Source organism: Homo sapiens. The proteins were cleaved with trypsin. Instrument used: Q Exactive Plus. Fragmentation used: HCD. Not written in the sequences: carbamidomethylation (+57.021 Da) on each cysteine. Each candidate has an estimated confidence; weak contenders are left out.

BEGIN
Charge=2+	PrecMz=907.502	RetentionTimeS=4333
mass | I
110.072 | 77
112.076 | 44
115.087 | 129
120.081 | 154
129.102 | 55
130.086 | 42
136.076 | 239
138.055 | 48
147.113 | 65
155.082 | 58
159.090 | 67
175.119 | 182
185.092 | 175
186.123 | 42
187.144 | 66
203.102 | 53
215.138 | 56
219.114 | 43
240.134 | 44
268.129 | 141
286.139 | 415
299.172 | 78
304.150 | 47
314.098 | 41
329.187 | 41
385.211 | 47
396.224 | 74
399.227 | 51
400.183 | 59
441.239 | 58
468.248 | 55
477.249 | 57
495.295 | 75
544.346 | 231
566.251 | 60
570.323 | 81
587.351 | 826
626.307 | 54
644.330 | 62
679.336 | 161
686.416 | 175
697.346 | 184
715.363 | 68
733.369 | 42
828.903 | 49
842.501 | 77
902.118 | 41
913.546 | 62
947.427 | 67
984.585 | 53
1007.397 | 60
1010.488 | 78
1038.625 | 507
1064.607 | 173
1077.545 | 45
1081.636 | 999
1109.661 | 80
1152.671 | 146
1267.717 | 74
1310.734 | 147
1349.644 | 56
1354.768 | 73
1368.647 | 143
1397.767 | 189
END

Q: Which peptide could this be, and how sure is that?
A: TTTLSGTAPAAGVVPSR[+0.9840]VK, highly likely, 90%

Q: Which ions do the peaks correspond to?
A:
y1-H2O 129.102
y1-NH3 130.086
y1 147.113
b2-H2O 185.092
TL-CO internal 187.144
b2 203.102
TL internal 215.138
APA internal 240.134
b3-H2O 286.139
AAGV internal 299.172
b3 304.150
PAAGV internal 396.224
b4-H2O 399.227
PAAGVV internal 495.295
y5-NH3 570.323
y5 587.351
b7-H2O 644.330
y6 686.416
b8-H2O 715.363
b8 733.369
y8 842.501
y9 913.546
y10 984.585
y11-NH3 1064.607
y11 1081.636
y12 1152.671
y14 1310.734
y15 1397.767

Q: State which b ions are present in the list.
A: b2, b3 and b8.

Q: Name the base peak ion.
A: m/z 1081.636 is labelled y11, which refers to the last 11 residues (PAAGVVPSRVK), charge 1+.